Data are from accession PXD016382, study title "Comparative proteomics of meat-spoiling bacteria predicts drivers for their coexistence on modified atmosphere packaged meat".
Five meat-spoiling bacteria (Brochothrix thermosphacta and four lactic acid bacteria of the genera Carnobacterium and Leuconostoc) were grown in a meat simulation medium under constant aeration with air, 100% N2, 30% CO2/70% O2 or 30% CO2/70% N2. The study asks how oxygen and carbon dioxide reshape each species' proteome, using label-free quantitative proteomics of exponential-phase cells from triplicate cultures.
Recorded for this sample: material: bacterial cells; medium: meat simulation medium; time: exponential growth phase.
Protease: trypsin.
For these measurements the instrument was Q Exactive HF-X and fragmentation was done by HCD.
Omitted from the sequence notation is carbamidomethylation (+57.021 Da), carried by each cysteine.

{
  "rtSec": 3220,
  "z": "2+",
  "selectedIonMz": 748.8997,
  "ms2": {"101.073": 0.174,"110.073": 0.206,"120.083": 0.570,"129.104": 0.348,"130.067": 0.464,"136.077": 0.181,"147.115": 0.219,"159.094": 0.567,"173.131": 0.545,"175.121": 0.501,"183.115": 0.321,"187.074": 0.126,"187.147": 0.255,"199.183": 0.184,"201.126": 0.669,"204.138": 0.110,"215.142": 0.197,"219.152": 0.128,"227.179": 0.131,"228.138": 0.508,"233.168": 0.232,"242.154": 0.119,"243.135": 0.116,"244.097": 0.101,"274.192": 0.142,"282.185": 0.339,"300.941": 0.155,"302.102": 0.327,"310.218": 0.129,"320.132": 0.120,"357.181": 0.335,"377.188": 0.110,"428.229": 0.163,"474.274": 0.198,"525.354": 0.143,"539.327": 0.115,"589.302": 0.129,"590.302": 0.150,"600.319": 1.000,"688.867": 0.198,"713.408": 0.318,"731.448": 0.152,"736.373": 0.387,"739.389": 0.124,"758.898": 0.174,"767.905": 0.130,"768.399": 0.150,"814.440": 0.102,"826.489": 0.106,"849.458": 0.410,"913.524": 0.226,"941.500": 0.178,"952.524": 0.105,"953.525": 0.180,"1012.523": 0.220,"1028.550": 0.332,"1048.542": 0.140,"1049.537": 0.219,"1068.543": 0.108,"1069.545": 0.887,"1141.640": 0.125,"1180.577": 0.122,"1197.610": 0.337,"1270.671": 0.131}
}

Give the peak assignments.
immonium Q	101.07
immonium F	120.08
immonium Y	136.08
a2+	173.13
y1+	175.12
b2-H2O+	183.12
b2+	201.13
y2+	274.19
b3-H2O+	282.19
y4+	474.27
y5+	589.30
y10-H2O++	590.30
y6+	736.37
y7+	849.46
y8+	1012.52
y9+	1069.55
y10-NH3+	1180.58
y10+	1197.61

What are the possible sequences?
VTVQGYIFDAEVR [0.99]
Another precursor seems to contribute: LNELDSLIPQEAR (2+, m/z 749.41): b2+ 228.14, b3+ 357.18, y5+ 600.32, y6+ 713.41, y7+ 826.49, y8+ 913.52, y9+ 1028.55, y10+ 1141.64